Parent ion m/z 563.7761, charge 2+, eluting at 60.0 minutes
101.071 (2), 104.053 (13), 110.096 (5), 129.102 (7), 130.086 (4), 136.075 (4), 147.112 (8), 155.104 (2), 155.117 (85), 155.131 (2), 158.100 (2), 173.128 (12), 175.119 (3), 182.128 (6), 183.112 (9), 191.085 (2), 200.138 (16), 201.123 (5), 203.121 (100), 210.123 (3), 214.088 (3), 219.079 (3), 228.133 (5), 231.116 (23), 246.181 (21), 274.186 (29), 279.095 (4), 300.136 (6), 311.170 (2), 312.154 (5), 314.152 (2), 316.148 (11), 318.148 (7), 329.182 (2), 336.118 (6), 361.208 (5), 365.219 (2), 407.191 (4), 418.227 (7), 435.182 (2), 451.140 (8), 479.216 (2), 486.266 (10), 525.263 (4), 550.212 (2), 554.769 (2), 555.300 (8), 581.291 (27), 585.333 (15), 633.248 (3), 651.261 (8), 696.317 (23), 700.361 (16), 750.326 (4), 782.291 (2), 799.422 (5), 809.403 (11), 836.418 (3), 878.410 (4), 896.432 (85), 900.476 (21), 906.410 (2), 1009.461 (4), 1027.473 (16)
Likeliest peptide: VMSLDYGDVK
Match confidence: 99%
Molecular formula: C49H79N11O17S
Monoisotopic mass: 1125.5376 Da
Mass error: +0.0 ppm
Bond coverage: 9 of 9
From protein: NTF2 domain-containing protein (AXG93_1593s1500, A0A176WNK1)
Protein's organism: Marchantia polymorpha
Measured neutral mass: 1125.538 Da
What each peak is: {"147.11": "y1", "246.18": "y2", "361.21": "y3", "418.23": "y4", "581.29": "y5", "696.32": "y6", "809.40": "y7", "896.43": "y8", "1027.47": "y9", "231.12": "b2", "318.15": "b3", "129.10": "y1-H2O", "130.09": "y1-NH3", "1009.46": "y9-H2O", "300.14": "b3-H2O", "203.12": "a2", "554.77": "p-H2O++", "173.13": "int. SL-CO", "183.11": "int. SL-H2O", "191.09": "int. MS-CO", "201.12": "int. SL", "219.08": "int. MS", "279.10": "int. DY", "316.15": "int. SLD", "336.12": "int. DYG", "104.05": "imm M", "136.08": "imm Y"}
Likely co-fragmented peptide: QVTVDVPDVR [z=2] - y1 175.12, b2 228.13, y2 274.19, b3 329.18, y4 486.27, y5 585.33, y6 700.36, y8 900.48

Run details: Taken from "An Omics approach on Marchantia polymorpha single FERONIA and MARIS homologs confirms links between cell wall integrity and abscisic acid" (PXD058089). The sample was sourced from Marchantia polymorpha. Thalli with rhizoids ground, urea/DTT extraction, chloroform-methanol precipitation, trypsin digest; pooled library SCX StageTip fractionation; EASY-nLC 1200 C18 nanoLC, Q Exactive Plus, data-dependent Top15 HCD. Recorded for this sample: run type: fraction series; material: thallus with rhizoids; pooled conditions: Tak-1, Tak-2, Mpfer-1, Mpmri-1; extract: strong cation exchange fractionation; fraction: SCX fraction 5. Proteins were proteolysed with trypsin. Spectra were recorded on Q Exactive Plus using HCD fragmentation.